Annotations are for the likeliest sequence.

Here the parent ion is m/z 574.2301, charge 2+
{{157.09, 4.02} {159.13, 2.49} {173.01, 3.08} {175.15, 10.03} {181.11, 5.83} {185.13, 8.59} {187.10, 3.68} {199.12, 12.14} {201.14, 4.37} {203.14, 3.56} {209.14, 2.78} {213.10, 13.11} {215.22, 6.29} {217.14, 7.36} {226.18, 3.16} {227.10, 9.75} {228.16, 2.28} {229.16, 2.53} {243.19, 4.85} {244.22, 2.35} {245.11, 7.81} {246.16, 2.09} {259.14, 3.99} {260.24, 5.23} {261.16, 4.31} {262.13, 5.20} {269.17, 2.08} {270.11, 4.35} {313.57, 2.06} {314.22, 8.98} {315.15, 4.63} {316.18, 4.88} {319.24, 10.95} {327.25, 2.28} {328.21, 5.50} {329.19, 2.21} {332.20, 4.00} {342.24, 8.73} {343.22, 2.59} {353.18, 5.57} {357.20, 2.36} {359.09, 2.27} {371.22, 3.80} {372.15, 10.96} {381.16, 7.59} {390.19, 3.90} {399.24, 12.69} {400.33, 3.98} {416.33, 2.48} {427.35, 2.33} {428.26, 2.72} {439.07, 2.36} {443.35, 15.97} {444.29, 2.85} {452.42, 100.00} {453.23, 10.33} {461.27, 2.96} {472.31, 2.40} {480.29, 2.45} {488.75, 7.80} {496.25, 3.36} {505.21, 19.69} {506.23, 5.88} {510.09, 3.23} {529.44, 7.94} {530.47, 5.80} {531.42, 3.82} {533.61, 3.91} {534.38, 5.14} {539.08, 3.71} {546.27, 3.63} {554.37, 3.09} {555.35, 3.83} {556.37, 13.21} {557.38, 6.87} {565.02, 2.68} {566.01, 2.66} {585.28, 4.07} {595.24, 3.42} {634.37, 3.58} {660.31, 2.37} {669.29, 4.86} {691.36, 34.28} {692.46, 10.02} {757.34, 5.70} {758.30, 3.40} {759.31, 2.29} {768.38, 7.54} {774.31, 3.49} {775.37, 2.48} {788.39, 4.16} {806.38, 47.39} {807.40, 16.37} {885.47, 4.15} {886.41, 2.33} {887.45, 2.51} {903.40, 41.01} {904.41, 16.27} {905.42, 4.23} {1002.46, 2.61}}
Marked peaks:
  262.13 y2 +DK
  319.24 y3 +G
  505.21 y4 +W
  634.37 y5 +E
  691.36 y6 +G
  806.38 y7 +D
  903.40 y8 +P
  452.42 y8^2
  342.24 b3 +EDP
  788.39 y7-18
  443.35 y8-18^2
  227.10 b2-18
  496.25 b5-18
  217.14 a2
  314.22 a3
  159.13 Imm-W
  506.23 y4 isotope
  692.46 y6 isotope
  807.40 y7 isotope
  904.41 y8 isotope
Proposed peptides:
- EDPDGEWGDK, probability 99%
Modifications: none
Chemical formula: C48H66N12O21
Calculated monoisotopic mass: 1146.4465 Da
Precursor error: -0.8 ppm
Bonds covered: 7 of 9
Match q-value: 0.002
Neutral mass: 1146.446 Da
Order not shown by the fragments: E1-D2, D9-K10

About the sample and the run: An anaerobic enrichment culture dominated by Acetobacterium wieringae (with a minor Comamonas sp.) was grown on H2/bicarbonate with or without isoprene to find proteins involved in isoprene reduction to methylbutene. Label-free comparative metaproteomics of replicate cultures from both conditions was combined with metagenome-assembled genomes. Sample conditions: organism: enrichment culture (Acetobacterium wieringae and Comamonas sp.); material: cells; medium: H2/bicarbonate minimal medium; treatment: isoprene; time: 10 days. Digestion protease: trypsin. MS2 spectra: HCD, acquired on Orbitrap Fusion Lumos. Low-resolution MS/MS; allow 0.5 m/z on fragment masses.